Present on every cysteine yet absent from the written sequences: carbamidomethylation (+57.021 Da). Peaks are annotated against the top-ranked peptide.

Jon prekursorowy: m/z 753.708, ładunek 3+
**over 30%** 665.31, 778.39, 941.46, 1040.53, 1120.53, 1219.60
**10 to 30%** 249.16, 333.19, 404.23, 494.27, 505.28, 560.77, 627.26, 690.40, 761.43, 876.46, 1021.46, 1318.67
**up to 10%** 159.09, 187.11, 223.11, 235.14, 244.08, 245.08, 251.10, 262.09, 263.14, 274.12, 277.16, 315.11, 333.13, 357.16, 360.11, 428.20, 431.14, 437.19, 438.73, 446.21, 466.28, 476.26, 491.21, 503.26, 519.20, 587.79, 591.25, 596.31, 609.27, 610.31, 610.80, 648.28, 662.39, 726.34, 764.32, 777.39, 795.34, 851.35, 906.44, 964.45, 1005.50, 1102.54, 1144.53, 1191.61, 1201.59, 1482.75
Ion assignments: y2 +WK 333.19 | y3 +A 404.23 | y4 +T 505.28 | y5 +C 665.31 | y6 +I 778.39 | y7 +Y 941.46 | y8 +V 1040.53 | b5 494.27 | b7 +PV 690.40 | b8 +A 761.43 | b9 +D 876.46 | b9(2+) 438.73 | b10 +E 1005.50 | b10(2+) 503.26 | b11 +D 1120.53 | b11(2+) 560.77 | b12 +V 1219.60 | b12(2+) 610.31 | b13 +V 1318.67 | y5-17 648.28 | b5-18 476.26 | b12-18 1201.59 | a5 466.28 | a12 1191.61 | int(VY-28) 235.14 | int(CT-18) 244.08 | int(DE) 245.08 | int(YI-28) 249.16 | int(CT) 262.09 | int(VY) 263.14 | int(IC) 274.12 | int(YI) 277.16 | int(CTA-18) 315.11 | int(CTA) 333.13 | int(DED) 360.11 | int(ADED) 431.14 | int(YIC) 437.19 | int(ICTA) 446.21 | int(CTAW) 519.20 | int(PVADED) 627.26 | Imm-W 159.09
Call: VGLSHPVADEDVVYICTAWK
Reliability: 0.99
Molecular formula: C102H155N25O31S; Share of listed intensity explained: 86%; Cleavages seen: 13 of 19; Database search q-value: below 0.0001; Taxon: Gibberella zeae; Neutral mass: 2258.102 Da

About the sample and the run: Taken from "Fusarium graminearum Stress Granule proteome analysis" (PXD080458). Organism of origin: Fusarium graminearum. Sample details: extract: stress granule-enriched fraction. Proteolysis was carried out with trypsin. The experiment used Q Exactive as its mass spectrometer.